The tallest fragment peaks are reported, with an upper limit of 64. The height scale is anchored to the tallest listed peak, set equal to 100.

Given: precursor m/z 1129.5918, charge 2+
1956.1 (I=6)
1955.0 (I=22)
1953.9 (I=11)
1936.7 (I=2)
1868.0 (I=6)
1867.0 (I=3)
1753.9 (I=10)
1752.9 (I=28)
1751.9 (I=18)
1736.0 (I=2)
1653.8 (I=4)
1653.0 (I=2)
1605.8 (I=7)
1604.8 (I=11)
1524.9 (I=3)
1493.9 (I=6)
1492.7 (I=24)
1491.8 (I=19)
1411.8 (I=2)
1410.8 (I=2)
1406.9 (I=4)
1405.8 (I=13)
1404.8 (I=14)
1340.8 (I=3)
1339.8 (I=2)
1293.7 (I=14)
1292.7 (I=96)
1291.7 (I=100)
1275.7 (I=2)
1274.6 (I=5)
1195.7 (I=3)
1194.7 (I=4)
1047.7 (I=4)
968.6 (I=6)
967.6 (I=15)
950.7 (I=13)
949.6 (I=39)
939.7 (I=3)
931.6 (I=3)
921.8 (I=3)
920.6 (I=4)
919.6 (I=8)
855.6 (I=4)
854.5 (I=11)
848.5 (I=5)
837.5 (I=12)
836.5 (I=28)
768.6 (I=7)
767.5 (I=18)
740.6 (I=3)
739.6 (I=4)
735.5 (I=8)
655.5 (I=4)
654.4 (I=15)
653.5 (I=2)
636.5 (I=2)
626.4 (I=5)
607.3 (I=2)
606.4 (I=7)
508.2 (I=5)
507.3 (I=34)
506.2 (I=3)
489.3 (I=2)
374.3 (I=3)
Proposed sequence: (+304.21)-SDFLSLPFQAIEC(+57.02)SLAR (confidence 0.99)
Modifications: an iTRAQ 8-plex tag on the N-terminus and carbamidomethylation on C13 | Chemical formula: C94[13C]7H160N25[15N]O30S | Monoisotopic mass: 2257.1720 Da | Error: -1.3 ppm | Matched intensity: 76% | Bonds covered: 10 of 16 | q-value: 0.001 | From protein: Tudor and KH domain-containing protein (Tdrkh, A6K2Q7) | Protein positions: 407-423 | Residues whose order the peaks leave open: P7-Q9, C13-R17
Fragment assignments: 489.3 b2-H2O, 507.3 b2, 508.2 b2 M+1, 606.4 y5, 607.3 y5 M+1, 626.4 a3, 654.4 b3, 655.5 b3 M+1, 735.5 y6, 739.6 a4, 767.5 b4, 768.6 b4 M+1, 836.5 b5-H2O, 837.5 b5-H2O M+1, 848.5 y7, 854.5 b5, 855.6 b5 M+1, 919.6 y8, 920.6 y8 M+1, 939.7 a6, 949.6 b6-H2O, 950.7 b6-H2O M+1, 967.6 b6, 968.6 b6 M+1, 1274.6 y11-NH3, 1275.7 y11-NH3 M+1, 1291.7 y11, 1292.7 y11 M+1, 1339.8 b9, 1404.8 y12, 1405.8 y12 M+1, 1410.8 b10, 1411.8 b10 M+1, 1491.8 y13, 1604.8 y14, 1605.8 y14 M+1, 1653.0 b12, 1751.9 y15, 1867.0 y16

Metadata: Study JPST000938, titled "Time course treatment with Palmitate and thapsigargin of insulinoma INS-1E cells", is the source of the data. This sample is of Rattus rattus origin. Conditions of this sample: material: INS-1E insulinoma cells; strain: INS-1E. Digestion enzyme: trypsin. Instrument: LTQ Orbitrap Velos, CID. Low-resolution MS/MS; allow 0.5 m/z on fragment masses.